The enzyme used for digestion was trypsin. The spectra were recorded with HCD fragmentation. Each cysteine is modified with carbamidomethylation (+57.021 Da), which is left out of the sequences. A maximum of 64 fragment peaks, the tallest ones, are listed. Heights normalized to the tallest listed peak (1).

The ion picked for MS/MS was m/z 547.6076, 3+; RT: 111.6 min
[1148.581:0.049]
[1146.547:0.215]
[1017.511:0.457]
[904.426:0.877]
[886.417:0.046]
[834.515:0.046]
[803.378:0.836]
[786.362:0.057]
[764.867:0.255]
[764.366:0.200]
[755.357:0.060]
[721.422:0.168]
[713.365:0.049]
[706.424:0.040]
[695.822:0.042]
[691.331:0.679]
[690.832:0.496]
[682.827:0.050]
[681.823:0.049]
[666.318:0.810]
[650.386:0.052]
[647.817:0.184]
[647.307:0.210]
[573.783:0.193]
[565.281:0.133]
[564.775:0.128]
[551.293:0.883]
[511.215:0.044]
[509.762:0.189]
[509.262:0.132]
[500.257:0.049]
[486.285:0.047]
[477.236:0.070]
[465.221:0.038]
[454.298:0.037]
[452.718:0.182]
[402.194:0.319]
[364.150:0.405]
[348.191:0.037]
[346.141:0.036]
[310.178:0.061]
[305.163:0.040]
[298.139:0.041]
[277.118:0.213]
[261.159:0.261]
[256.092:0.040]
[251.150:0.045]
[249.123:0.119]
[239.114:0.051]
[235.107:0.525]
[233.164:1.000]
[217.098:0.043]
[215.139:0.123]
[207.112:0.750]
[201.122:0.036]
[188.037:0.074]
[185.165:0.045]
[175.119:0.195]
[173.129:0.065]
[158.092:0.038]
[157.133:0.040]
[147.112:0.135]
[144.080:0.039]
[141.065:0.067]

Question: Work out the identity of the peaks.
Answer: {"y1": 175.119, "y5": 551.293, "y6": 666.318, "y7": 803.378, "y7²⁺": 402.194, "y8": 904.426, "y8²⁺": 452.718, "y9": 1017.511, "y9²⁺": 509.262, "y10": 1146.547, "y10²⁺": 573.783, "y11²⁺": 647.307, "y12²⁺": 690.832, "y13²⁺": 764.366, "b2": 261.159, "b3": 348.191, "y1-NH3": 158.092, "y2-NH3": 305.163, "y7-NH3": 786.362, "y8-H2O": 886.417, "y9-H2O²⁺": 500.257, "y10-H2O²⁺": 564.775, "y12-H2O²⁺": 681.823, "y13-H2O²⁺": 755.357, "a2": 233.164, "FS-CO internal": 207.112, "LT internal": 215.139, "FS-H2O internal": 217.098, "FS internal": 235.107, "TH internal": 239.114, "TF internal": 249.123, "FE internal": 277.118, "SFE-H2O internal": 346.141, "SFE internal": 364.150, "SFEL internal": 477.236, "FSFE internal": 511.215, "y10-H2O²⁺ isotope": 565.281, "y12²⁺ isotope": 691.331, "y13²⁺ isotope": 764.867}

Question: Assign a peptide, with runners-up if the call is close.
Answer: IFSFELTHDGATFR 99%

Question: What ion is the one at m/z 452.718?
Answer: The peak at m/z 452.718 is the ion y8²⁺, which here means the last 8 residues (THDGATFR), charge 2+.

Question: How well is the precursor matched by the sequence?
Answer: The calculated m/z is 547.6071, so the error is +0.9 ppm.

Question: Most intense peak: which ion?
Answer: m/z 233.164 is due to a2, that is, the first 2 residues (IF), charge 1+, minus CO.